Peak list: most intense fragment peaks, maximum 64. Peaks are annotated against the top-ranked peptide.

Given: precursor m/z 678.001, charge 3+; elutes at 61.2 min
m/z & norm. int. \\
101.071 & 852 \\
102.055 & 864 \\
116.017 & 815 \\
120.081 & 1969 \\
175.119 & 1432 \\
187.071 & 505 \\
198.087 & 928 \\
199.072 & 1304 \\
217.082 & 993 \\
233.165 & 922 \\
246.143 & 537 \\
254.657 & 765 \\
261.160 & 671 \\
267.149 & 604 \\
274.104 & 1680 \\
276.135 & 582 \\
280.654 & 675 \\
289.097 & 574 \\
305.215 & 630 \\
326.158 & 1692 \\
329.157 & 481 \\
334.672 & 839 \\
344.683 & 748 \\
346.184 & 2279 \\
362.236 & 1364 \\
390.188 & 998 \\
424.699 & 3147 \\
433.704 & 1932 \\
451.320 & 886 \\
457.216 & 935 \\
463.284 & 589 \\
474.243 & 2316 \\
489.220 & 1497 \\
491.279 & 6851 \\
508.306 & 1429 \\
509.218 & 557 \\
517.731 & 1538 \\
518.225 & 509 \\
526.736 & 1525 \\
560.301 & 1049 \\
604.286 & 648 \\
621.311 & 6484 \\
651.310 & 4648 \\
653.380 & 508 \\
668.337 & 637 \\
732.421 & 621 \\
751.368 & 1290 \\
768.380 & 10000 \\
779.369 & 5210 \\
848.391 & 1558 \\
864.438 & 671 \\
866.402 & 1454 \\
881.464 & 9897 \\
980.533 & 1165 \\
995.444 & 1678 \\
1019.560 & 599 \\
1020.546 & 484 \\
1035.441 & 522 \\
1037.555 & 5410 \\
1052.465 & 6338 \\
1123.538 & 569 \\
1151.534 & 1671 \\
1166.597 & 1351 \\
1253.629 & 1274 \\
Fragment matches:
imm. Q 101.071
imm. E 102.055
imm. F 120.081
y(1) 175.119
int EG 187.071
int SE-H2O 199.072
int SE 217.082
int LF-CO 233.165
int LF 261.160
int SEG 274.104
int FQ 276.135
int C[Carbamidomethyl]Q 289.097
intact tag 305.215
y(3)-NH3 329.157
y(3) 346.184
b(1) 362.236
y(4)-NH3 457.216
a(2) 463.284
y(4) 474.243
b(2) 491.279
y(5)-NH3 604.286
y(5) 621.311
b(3) 651.310
y(6) 768.380
b(4) 779.369
b(5)-H2O 848.391
y(7)-NH3 864.438
b(5) 866.402
y(7) 881.464
y(8) 980.533
b(6) 995.444
b(7)-NH3 1035.441
y(9) 1037.555
b(7) 1052.465
a(8) 1123.538
b(8) 1151.534
y(10) 1166.597
y(11) 1253.629
Rank 1: [TMTpro]-GEC[Carbamidomethyl]QSEGVLFFQGNR - 0.99
Chemical formula: C81[13C]7H135N23[15N]2O28S
Matched intensity: 77%
Order taken from the database: G13-N14

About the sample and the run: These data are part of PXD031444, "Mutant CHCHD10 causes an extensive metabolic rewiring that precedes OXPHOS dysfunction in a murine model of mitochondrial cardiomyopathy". The material is from Mus musculus. Sample details: material: heart. The protein sample was treated with trypsin for digestion. For these measurements the instrument was Orbitrap Fusion Lumos and fragmentation was done by HCD.